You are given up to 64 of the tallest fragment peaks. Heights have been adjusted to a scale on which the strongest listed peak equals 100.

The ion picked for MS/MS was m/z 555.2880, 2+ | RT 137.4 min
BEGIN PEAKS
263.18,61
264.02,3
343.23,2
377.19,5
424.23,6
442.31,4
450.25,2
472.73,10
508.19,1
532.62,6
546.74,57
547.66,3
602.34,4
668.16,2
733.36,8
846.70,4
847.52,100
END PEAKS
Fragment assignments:
y2 263.18
y3 377.19
y4 508.19
y5 668.16
b1 343.23
b2 442.31
b3 602.34
b4 733.36
b5 847.52
b6++ 472.73
b2-H2O 424.23
precursor-H2O++ 546.74
Top hit: (tmt)-IVC(cam)MNPF 99%
Molecular formula: C47[13C]4H81N10[15N]O12S2
Calculated monoisotopic mass: 1108.5612 Da
Explained intensity: 94%
From protein: 60S ribosomal protein L10 (PAPYR_5334, A0ABQ8UHV8)
Protein positions: 199-205
Precursor neutral mass: 1108.561 Da

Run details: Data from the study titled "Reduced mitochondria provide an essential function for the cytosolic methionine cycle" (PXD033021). The sample is from Paratrimastix pyriformis. Experimental condition: material: cells; tmt channels: differential centrifugation subcellular fractions (LOPIT). The sample was digested using trypsin. MS instrument: Orbitrap Fusion | fragmentation: CID. Fragment m/z values are accurate only to about 0.5.